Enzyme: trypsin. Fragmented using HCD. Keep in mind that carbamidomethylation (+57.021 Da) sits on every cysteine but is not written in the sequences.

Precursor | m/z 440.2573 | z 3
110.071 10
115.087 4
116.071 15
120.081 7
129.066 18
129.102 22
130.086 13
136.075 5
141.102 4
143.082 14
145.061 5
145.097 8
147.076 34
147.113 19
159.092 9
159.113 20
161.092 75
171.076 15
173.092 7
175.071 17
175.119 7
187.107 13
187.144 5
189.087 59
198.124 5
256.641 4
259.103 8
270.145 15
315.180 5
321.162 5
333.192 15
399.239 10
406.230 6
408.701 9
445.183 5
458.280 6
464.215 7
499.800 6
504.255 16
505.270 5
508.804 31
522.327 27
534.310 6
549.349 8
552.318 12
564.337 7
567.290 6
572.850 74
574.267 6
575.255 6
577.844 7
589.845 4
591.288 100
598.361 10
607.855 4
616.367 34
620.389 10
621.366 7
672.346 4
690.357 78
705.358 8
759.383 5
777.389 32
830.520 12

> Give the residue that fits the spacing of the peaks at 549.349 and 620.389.
Delta = 71.040; match: alanine (A) (residue mass 71.037).

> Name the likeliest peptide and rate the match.
SSTGRPIAFVRK [near certain, 99%]

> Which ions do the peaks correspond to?
572.850,y10++
147.076,a2
616.367,y11++
522.327,y9++
129.102,y1-H2O
147.113,y1
175.071,b2
130.086,y1-NH3
830.520,y7
620.389,y5
549.349,y4
564.337,y10-NH3++
120.081,immonium F
315.180,internal TGR
607.855,y11-NH3++
Another precursor seems to contribute: TSVSGNWK [z=2] - b2 189.087, y2 333.192, y4 504.255, y5 591.288, y6 690.357, y7 777.389